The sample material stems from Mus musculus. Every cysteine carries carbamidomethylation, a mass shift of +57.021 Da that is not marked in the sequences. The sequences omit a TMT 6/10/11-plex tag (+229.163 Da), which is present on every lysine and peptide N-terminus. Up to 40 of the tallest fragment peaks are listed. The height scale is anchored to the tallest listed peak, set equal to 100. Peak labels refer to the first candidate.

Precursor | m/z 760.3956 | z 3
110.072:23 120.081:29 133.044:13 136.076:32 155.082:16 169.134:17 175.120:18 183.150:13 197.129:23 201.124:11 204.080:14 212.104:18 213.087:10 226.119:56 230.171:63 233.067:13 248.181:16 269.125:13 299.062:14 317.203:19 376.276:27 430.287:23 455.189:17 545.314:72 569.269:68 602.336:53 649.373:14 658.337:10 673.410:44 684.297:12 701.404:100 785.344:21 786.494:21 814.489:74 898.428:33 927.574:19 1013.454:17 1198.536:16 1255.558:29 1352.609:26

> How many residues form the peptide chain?
The peptide has 21 residues.

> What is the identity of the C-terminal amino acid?
It is arginine (R).

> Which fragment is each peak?
175.12: y(1); 569.27: y(5); 684.30: y(6); 785.34: y(7); 898.43: y(8); 1013.45: y(9); 1198.54: y(12); 1255.56: y(13); 1352.61: y(14); 317.20: b(1); 430.29: b(2); 545.31: b(3); 602.34: b(4); 701.40: b(5); 814.49: b(6); 927.57: b(7); 673.41: a(5); 786.49: a(6); 155.08: internal-PG; 212.10: internal-PGG; 269.13: internal-PGGG; 455.19: internal-PGGGAN[+0.9840]; 136.08: Y immonium; 230.17: tag ion

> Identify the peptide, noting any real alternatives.
SIN[+0.9840]GVLLPGGGAN[+0.9840]LTDSGYSR
Estimated probability: 99%

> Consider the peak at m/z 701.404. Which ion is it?
m/z 701.404 is due to b(5), that is, the first 5 residues (SINGV), charge 1+.